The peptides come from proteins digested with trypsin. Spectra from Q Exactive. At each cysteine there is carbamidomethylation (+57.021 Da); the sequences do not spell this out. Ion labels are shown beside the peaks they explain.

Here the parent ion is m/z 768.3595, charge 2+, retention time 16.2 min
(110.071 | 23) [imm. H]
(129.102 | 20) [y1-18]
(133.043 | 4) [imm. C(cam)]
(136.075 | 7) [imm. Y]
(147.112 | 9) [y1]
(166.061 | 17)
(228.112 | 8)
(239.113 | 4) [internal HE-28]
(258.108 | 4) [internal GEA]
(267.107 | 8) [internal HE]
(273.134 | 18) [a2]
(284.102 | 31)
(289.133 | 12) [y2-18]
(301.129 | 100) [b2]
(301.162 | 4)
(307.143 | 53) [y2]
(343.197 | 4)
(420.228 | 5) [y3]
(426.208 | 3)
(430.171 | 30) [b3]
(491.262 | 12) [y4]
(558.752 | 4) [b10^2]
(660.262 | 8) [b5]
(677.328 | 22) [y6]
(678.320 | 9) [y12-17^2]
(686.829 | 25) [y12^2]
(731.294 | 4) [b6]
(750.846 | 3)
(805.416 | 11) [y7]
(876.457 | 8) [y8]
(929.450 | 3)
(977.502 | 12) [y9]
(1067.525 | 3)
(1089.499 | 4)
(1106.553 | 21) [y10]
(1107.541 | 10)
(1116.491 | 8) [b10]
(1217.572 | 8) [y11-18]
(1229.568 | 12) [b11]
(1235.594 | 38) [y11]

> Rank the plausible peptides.
YHEETAKGEAICK
Certainty: 99%
Alternatives: none

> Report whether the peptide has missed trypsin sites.
1 missed: after K7.

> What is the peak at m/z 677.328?
At m/z 677.328: y6, corresponding to the last 6 residues (GEAICK), charge 1+.

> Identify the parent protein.
UspA domain-containing protein (MEDL_60916, A0A8S3UYX3), residues 70 to 82.